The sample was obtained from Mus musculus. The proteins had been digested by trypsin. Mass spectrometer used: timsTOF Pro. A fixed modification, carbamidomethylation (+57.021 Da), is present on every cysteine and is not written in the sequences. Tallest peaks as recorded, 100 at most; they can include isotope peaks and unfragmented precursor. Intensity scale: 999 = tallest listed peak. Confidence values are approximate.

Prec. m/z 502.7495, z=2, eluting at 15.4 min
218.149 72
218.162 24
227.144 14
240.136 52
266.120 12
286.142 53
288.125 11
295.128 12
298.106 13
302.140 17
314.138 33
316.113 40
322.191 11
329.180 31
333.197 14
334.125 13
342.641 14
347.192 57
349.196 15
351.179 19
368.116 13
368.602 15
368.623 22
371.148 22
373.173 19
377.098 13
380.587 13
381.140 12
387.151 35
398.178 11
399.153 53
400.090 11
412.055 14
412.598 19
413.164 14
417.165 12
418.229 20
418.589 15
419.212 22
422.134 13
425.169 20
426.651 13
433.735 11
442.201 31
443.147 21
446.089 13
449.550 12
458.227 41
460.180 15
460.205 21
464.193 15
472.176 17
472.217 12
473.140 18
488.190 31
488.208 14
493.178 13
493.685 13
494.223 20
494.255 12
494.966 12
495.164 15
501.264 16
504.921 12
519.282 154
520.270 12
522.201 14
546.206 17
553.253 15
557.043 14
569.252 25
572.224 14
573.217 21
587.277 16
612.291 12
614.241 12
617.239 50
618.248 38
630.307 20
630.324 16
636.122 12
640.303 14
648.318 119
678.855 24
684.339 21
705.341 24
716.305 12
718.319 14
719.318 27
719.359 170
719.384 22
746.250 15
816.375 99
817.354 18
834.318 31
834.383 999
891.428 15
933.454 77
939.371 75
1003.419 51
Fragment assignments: 719.359: y6; 834.383: y7; 286.142: b3; 373.173: b4; 460.205: b5; 351.179: y6-H2O²⁺; 816.375: y7-H2O; 817.354: y7-NH3; 442.201: b5-H2O; 458.227: internal SEQL
Peptide: GLDSSEQLR
Chance of being right: 0.70